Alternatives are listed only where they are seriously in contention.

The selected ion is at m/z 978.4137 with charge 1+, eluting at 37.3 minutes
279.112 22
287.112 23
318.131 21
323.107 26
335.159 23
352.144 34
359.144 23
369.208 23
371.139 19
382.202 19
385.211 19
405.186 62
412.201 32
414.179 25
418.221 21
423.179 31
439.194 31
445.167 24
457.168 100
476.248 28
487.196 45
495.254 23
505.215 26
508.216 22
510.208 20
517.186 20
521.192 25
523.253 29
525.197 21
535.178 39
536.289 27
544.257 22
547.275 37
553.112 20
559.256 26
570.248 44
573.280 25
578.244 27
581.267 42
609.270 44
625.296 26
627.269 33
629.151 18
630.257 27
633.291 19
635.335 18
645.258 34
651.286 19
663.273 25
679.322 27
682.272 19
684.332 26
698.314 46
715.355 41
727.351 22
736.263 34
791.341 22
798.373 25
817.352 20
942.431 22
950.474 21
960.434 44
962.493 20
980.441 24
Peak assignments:
m/z 352.144: y3
m/z 423.179: y4
m/z 510.208: y5
m/z 627.269: b6
m/z 698.314: b7
m/z 609.270: b6-H2O
Peptide: AYFSSAADF
Probability: 0.99
Next best: -
Modified residues: none
Formula: C46H59N9O15
Calculated monoisotopic mass: 977.4131 Da
Precursor mass error: -6.8 ppm
Bonds covered: 4 of 8
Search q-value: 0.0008
Protein: Dual specificity protein phosphatase 13A (DUSP13A, Q6B8I1)
Position in protein: 105-113
Taxon: Homo sapiens
Precursor neutral mass: 977.406 Da
Residues whose order the peaks leave open: A1-S4, D8-F9

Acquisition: The sample under study is from Homo sapiens. The sample: material: pleural effusion cells; clinical group: epithelioid malignant pleural mesothelioma; extract: HLA class I peptides (W6/32 immunoprecipitation). Digestion: none; peptides measured without protease treatment. The instrument used was Bruker Daltonics timsTOF series.